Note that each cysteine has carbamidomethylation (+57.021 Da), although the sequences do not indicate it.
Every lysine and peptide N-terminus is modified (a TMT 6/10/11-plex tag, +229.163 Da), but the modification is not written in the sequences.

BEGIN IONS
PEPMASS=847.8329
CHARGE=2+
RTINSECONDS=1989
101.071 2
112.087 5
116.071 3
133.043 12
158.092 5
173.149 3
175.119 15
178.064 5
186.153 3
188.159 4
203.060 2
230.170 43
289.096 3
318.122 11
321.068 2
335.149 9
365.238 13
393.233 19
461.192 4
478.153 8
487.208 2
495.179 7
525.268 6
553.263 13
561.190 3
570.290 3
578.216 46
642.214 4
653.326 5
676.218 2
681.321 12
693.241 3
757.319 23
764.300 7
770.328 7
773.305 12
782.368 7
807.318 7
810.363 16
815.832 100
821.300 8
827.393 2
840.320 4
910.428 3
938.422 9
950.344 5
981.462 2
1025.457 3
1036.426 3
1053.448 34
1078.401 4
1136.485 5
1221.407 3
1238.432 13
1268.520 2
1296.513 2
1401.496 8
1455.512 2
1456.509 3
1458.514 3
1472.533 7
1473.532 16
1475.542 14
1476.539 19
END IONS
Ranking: {"YCQEQDM[+15.9949]CCR": 0.99}
Molecular formula: C62[13C]4H104N19[15N]O24S4 | Theoretical neutral mass: 1693.6520 Da | Precursor mass error: -0.4 ppm | Species: Mus musculus | Order not shown by the fragments: none
Peaks accounted for:
| m/z | ion |
|---|---|
| 101.071 | Imm-Q |
| 112.087 | Imm-R-NH3 |
| 133.043 | Imm-C(cam) |
| 158.092 | y1-NH3 |
| 175.119 | y1 |
| 230.170 | whole tag |
| 318.122 | y2-NH3 |
| 335.149 | y2 |
| 365.238 | a1 |
| 393.233 | b1 |
| 478.153 | y3-NH3 |
| 495.179 | y3 |
| 525.268 | a2 |
| 553.263 | b2 |
| 578.216 | y4-CH4SO |
| 642.214 | y4 |
| 653.326 | a3 |
| 681.321 | b3 |
| 693.241 | y5-CH4SO |
| 782.368 | a4 |
| 810.363 | b4 |
| 815.832 | prec-CH4SO²⁺ |
| 821.300 | y6-CH4SO |
| 910.428 | a5 |
| 938.422 | b5 |
| 950.344 | y7-CH4SO |
| 1025.457 | a6 |
| 1036.426 | b6-NH3 |
| 1053.448 | b6 |
| 1078.401 | y8-CH4SO |
| 1136.485 | b7-CH4SO |
| 1238.432 | y9-CH4SO |
| 1296.513 | b8-CH4SO |

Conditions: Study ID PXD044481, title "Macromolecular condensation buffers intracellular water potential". The sample material stems from Mus musculus. Lysis in urea, Lys-C/trypsin digestion, TMT10plex labelling, pooled, basic pH reverse-phase fractionation into 18 fractions, nanoLC-MS/MS on Q Exactive Plus, data-dependent acquisition. Conditions of this sample: material: primary lung fibroblasts; tmt channels: control, hypoosmotic, hyperosmotic, low temperature, high temperature (duplicates) mixed in one run. Protein digestion was performed with trypsin. Frag. method: HCD.